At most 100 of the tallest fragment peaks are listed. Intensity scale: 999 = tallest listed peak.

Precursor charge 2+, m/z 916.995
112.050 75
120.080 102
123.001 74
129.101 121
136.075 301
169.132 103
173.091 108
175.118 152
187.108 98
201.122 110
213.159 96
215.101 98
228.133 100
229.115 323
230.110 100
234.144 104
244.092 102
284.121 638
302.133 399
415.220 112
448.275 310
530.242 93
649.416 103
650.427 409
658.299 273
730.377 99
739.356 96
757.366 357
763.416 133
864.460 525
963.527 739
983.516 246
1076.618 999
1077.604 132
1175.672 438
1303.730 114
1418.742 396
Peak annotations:
ion	m/z
y2+	234.144
y4+	448.275
y7+	763.416
y8+	864.460
y9+	963.527
y10+	1076.618
y11+	1175.672
y12+	1303.730
b3+	302.133
b4+	415.220
b5+	530.242
b6+	658.299
b7+	757.366
y1-H2O+	129.101
b3-H2O+	284.121
b7-H2O+	739.356
internal SV	187.108
internal VT	201.122
internal VL	213.159
internal QV	228.133
internal LD	229.115
internal DQ	244.092
Best match: N(deam)SVLDQVIVTDSITLSK
Confidence in the match: confident
Other candidates: none close
Modifications: deamidation on N1
Formula: C79H137N19O30
Calculated mass: 1831.9779 Da
Explained intensity: 72%
Bond coverage: 10 of 16
From protein: Ribose-phosphate pyrophosphokinase (prs, Q9KQ22)
Taxon: Vibrio cholerae
Observed mass: 1831.975 Da
Order taken from the database: N1-V3, D11-I13, T14-L15, S16-K17

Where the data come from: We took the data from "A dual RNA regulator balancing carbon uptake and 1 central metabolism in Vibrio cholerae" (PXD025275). Organism: Vibrio cholerae O1 biovar El Tor str. N16961. Conditions of this sample: material: cell lysate immunoprecipitate; genotype: wild type with SPA-tagged vcdP over-expression plasmid; treatment: anti-FLAG pull-down; medium: LB; time: mid-log phase. Protease: trypsin. The measurements used Q Exactive Plus as the mass spectrometer and HCD for fragmentation.